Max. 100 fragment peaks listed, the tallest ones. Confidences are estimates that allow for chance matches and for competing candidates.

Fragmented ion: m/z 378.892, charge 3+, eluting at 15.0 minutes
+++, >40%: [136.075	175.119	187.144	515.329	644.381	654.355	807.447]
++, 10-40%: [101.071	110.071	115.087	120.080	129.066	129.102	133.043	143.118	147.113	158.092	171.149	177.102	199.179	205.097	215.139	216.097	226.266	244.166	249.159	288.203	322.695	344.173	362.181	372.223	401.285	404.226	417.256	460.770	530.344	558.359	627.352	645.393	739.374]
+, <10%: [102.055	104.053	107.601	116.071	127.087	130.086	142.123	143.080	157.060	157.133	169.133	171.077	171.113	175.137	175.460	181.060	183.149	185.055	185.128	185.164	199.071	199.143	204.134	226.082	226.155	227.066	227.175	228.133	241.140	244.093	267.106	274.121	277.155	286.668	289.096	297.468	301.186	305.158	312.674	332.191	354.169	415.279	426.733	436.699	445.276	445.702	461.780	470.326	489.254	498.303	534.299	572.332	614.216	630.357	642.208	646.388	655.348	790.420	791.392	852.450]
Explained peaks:
175.119 y1 +R
417.256 y3 +NK
530.344 y4 +L
644.381 y5 +N
322.695 y5 2+
807.447 y6 +Y
404.226 y6 2+
460.770 y7 2+ +I
215.139 b2 +TL
158.092 y1-NH3
627.352 y5-NH3
790.420 y6-NH3
187.144 a2
136.075 Y immonium
Call: TLIYNLNKR (99%)
Modifications: none | Molecular formula: C51H87N15O14 | Calculated mass: 1133.6557 Da | Intensity explained: 36% | Precursor neutral mass: 1133.654 Da | Order not shown by the fragments: T1-L2, N7-K8

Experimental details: The proteins had been digested by trypsin. MS used: Orbitrap Exploris 480.